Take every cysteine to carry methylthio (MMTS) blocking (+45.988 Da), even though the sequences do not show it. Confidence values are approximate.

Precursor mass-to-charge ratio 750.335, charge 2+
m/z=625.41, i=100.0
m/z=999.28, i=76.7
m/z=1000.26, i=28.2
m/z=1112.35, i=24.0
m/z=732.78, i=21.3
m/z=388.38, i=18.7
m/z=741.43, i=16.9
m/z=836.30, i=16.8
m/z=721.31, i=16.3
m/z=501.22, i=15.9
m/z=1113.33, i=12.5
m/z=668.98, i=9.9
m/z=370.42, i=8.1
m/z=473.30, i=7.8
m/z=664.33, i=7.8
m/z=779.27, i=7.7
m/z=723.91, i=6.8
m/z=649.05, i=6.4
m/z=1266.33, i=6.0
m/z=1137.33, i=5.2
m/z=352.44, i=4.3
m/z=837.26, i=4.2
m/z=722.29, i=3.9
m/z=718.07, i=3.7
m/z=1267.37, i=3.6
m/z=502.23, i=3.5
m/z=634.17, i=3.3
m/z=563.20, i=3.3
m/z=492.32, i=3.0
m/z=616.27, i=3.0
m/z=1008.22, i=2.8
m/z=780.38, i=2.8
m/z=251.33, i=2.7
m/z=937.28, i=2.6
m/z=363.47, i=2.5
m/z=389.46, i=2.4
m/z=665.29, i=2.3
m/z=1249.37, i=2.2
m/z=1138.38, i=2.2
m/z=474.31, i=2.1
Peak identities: y4 = 492.32; y5 +A = 563.20; y6 +A = 634.17; y7 +S = 721.31; y8 +D = 836.30; y9 +Y = 999.28; y10 +I = 1112.35; y11++ +H = 625.41; y12++ +S = 668.98; b3 +YSH = 388.38; b4 +I = 501.22; b5 +Y = 664.33; b6 +D = 779.27; b8 +SA = 937.28; b9 +A = 1008.22; b10 +E = 1137.33; b11 +E = 1266.33; a4 = 473.30; prec-H2O++ = 741.43; b3 13C = 389.46; b4 13C = 502.23; b5 13C = 665.29; y7 13C = 722.29; b6 13C = 780.38; y8 13C = 837.26; y9 13C = 1000.26; y10 13C = 1113.33; b10 13C = 1138.38; b11 13C = 1267.37
Call: YSHIYDSAAEESK - 0.99
Mods: none; Elemental formula: C65H94N16O25; Monoisotopic mass: 1498.6576 Da; Backbone bonds with an ion: 11 of 12; Source protein: ATP synthase subunit d, mitochondrial (BEMITA_LOCUS1298, A0A9N9ZY25); Organism: Bemisia tabaci

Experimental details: Organism: Bemisia tabaci. Conditions of this sample: material: whole adult insects; medium: cotton seedlings. Proteolytic enzyme: trypsin. Acquired on LTQ Orbitrap Velos. Expect fragment mass errors of up to 0.5 m/z.